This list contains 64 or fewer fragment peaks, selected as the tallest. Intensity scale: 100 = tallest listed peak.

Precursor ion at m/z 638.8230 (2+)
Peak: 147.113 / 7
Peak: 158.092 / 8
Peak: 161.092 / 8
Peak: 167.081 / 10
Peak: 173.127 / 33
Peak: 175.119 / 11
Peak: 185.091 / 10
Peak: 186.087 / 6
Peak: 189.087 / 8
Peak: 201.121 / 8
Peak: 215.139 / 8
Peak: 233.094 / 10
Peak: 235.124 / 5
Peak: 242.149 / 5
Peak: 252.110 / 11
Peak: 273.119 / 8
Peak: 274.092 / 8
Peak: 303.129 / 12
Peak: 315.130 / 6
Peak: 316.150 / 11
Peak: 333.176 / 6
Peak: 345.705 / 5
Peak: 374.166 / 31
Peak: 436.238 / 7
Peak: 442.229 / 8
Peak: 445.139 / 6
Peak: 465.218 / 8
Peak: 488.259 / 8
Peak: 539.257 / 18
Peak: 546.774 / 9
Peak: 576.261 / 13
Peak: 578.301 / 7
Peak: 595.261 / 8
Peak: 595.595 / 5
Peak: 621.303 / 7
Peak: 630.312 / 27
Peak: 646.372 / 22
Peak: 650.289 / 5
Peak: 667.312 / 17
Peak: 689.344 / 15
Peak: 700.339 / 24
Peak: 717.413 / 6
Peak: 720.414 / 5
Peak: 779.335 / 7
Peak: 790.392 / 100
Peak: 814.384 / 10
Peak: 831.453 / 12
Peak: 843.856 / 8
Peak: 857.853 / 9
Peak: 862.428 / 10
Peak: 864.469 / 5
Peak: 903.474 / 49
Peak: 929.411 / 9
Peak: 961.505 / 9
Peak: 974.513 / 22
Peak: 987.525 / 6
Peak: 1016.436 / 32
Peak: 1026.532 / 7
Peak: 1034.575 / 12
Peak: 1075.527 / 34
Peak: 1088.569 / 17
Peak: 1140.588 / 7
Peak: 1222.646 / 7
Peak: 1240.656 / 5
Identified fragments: 147.113 is y1, 161.092 is a2, 189.087 is b2, 273.119 is SNA internal, 303.129 is b3, 315.130 is NEA internal, 316.150 is y3-NH3, 333.176 is y3, 374.166 is b4, 576.261 is y5, 630.312 is parent-NH3++, 689.344 is y6, 790.392 is y7, 903.474 is y8, 974.513 is y9
Candidate: TSNAITLNEADK
Conf.: 0.99
PTMs: none
Formula: C52H89N15O22
Calculated mass: 1275.6307 Da
Matched intensity: 39%
Measured neutral mass: 1275.631 Da
Order taken from the database: T1-S2, N8-E9, A10-D11

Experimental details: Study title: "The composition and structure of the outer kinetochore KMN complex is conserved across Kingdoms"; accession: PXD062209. Source organism: Arabidopsis thaliana. The sample: material: cell suspension culture; extract: GSrhino affinity purification, on-bead digest. The peptides result from digestion with trypsin. Which instrument? Q Exactive.